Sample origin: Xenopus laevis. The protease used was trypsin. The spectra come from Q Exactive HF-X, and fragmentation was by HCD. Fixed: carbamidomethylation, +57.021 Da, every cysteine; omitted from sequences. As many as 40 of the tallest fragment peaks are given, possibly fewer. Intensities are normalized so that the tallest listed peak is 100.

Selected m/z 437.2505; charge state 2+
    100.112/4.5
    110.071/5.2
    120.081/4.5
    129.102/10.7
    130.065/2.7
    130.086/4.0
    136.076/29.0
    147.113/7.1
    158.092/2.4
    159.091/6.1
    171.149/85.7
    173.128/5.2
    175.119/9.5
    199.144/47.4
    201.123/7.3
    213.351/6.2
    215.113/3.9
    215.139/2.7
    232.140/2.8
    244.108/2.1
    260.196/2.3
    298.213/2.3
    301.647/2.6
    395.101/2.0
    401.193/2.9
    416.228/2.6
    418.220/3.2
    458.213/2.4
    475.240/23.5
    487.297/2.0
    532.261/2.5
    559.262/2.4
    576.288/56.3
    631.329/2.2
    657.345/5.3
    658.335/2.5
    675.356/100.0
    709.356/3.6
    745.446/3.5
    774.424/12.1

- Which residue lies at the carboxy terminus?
  That is arginine (R).

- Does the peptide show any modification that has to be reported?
  None to report.

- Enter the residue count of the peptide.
  Number of residues: 8.

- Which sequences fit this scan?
  VVVTGWGR, probability 99%

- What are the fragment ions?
  675.356 (y6) | 171.149 (a2) | 576.288 (y5) | 199.144 (b2) | 475.240 (y4) | 774.424 (y7) | 175.119 (y1) | 201.123 (int VT) | 159.091 (immonium W) | 657.345 (y6-18) | 173.128 (int VT-28) | 215.113 (y2-17) | 418.220 (y3) | 401.193 (y3-17) | 232.140 (y2) | 658.335 (y6-17) | 158.092 (y1-17) | 559.262 (y5-17) | 458.213 (y4-17) | 298.213 (b3) | 244.108 (int GW)

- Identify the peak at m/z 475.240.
  m/z 475.240, ion y4, the last 4 residues (GWGR), charge 1+.